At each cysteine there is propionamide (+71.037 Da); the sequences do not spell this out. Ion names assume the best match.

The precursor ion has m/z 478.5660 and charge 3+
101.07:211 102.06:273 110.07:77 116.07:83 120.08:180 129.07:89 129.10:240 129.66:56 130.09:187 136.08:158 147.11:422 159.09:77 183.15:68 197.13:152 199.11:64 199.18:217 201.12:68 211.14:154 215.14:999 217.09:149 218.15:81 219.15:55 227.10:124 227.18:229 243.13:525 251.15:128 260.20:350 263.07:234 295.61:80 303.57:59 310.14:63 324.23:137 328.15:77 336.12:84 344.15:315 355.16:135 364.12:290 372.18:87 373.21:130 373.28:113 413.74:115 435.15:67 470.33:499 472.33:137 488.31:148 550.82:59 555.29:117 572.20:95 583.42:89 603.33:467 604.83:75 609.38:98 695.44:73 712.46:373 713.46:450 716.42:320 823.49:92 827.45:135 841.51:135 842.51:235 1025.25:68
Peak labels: 147.11 -> y1 +K, 260.20 -> y2 +L, 373.28 -> y3 +I, 488.31 -> y4 +D, 603.33 -> y5 +D, 716.42 -> y6 +L, 263.07 -> b2 +DM[Oxidation], 364.12 -> b3 +T, 129.10 -> y1-18, 130.09 -> y1-17, 827.45 -> y7-17, 413.74 -> y7-18^2, 572.20 -> b5-18, 336.12 -> a3, 310.14 -> internal-TPE-18, 328.15 -> internal-TPE, 344.15 -> internal-LDD, 355.16 -> internal-PEQ, 101.07 -> imm. Q, 102.06 -> imm. E
ID: DM[Oxidation]TPEQLDDILK
Reliability: confident, 99%
Formula: C60H100N14O24S; Share of listed intensity explained: 39%; Protein's organism: Bos taurus; Residues the ladder does not order: D1-M2, P4-Q6

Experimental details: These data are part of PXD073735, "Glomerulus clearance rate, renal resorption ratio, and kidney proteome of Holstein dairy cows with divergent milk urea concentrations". Organism: Bos taurus. Proteins were digested with trypsin. Which instrument? Q Exactive HF.